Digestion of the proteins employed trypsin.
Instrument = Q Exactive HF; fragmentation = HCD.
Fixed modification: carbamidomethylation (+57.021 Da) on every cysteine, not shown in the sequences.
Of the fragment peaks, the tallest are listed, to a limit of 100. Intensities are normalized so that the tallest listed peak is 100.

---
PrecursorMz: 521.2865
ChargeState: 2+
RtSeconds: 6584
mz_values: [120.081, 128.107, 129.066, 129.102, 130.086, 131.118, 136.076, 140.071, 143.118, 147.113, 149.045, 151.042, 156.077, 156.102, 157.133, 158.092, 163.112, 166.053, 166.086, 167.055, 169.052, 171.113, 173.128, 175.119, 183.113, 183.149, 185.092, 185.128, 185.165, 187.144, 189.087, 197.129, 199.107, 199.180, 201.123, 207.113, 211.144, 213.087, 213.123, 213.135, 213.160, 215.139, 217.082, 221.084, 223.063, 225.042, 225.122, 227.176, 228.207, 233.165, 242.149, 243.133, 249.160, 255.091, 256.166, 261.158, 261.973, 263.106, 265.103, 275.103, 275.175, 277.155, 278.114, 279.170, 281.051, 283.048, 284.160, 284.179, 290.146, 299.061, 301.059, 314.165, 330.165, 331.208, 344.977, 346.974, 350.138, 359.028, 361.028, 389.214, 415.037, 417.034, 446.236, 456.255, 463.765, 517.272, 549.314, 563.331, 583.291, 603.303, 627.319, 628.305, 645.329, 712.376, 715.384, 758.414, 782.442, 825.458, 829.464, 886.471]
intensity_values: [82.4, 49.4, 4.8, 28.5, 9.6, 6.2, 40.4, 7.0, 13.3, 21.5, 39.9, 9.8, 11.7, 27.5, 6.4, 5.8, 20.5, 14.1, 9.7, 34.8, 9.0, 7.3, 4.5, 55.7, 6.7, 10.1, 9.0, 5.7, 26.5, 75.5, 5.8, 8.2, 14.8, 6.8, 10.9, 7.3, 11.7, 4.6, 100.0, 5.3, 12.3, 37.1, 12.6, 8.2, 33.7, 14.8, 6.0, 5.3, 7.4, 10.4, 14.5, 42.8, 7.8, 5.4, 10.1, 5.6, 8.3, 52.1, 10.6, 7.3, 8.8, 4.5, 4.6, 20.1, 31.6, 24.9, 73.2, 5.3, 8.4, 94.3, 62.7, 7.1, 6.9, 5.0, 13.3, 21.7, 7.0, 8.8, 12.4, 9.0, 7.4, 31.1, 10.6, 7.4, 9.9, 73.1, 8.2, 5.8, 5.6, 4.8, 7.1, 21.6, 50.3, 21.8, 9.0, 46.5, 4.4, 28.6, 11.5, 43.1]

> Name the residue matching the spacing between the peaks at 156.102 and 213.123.
The two peaks differ by 57.021; this matches glycine (G), residue mass 57.021.

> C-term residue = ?
Residue: arginine (R).

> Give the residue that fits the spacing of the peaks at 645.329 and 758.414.
A difference of 113.085 is observed; it matches leucine or isoleucine (L/I), residue mass 113.084.

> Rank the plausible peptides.
  (ac)-IGALQGAVDR (0.90)

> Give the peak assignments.
128.11 -> a1; 156.10 -> b1; 158.09 -> y1-NH3; 175.12 -> y1; 185.13 -> a2; 213.12 -> b2; 242.15 -> int GAL; 256.17 -> a3; 284.16 -> b3; 290.15 -> y2; 314.17 -> y6-H2O^2; 389.21 -> y3; 517.27 -> y5; 627.32 -> y6-H2O; 628.31 -> y6-NH3; 645.33 -> y6; 758.41 -> y7; 886.47 -> y9

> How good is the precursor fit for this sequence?
-2.9 ppm, based on a calculated m/z of 521.2880.